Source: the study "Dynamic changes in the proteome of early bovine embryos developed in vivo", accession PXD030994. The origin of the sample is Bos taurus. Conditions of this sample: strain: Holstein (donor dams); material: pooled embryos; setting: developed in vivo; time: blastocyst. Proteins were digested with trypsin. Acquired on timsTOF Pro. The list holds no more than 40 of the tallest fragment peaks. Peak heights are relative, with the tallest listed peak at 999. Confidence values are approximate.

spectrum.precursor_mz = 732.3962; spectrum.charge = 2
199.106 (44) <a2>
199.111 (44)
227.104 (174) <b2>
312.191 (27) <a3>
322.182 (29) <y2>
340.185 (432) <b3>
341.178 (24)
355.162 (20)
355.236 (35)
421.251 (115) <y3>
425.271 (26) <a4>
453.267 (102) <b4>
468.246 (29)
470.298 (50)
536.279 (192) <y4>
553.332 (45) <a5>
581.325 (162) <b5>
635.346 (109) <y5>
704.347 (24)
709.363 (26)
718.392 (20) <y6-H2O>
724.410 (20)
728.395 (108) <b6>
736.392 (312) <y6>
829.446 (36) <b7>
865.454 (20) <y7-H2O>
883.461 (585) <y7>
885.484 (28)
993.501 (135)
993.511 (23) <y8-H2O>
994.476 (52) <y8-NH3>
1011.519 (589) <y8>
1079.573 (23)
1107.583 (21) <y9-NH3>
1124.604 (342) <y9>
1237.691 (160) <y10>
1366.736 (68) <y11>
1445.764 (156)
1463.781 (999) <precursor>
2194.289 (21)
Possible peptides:
1. PEILQFTVDVFR	0.99
Modified residues: none
Formula: C69H106N16O19
Monoisotopic mass: 1462.7820 Da
Mass error: -2.8 ppm
Explained intensity: 88%
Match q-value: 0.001
Protein match: Zona pellucida sperm-binding protein 3 (ZP3, P48830)
Position in protein: 257-268
Taxon: Bos taurus